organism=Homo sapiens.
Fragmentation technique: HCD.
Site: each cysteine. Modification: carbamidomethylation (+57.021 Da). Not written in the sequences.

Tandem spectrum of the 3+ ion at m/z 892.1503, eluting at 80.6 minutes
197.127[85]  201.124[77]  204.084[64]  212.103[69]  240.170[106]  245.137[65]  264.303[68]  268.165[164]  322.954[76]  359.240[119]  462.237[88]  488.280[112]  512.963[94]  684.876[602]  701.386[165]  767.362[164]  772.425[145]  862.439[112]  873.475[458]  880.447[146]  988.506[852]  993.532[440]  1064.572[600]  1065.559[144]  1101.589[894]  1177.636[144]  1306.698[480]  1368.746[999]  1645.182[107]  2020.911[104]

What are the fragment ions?
mz,ion
359.240,y3
488.280,y4
701.386,y6
772.425,y7
873.475,y8
988.506,y9
1101.589,y10
1368.746,y13
684.876,y13++
767.362,b7
880.447,b8
993.532,b9
1064.572,b10
1177.636,b11
1306.698,b12
862.439,b8-H2O
201.124,a2
268.165,int PGI

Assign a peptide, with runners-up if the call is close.
LDLSHNSLLALEPGILDTANVEALR
How sure: very strong

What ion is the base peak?
The peak at m/z 1368.746 is assigned to y13, which represents the last 13 residues (PGILDTANVEALR), charge 1+.

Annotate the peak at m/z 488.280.
Ion: y4. m/z: 488.280. Corresponds to the last 4 residues (EALR), charge 1+.

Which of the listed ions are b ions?
b7, b8, b9, b10, b11 and b12.

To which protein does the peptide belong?
Vasorin (VASN, Q6EMK4), residues 174 to 198.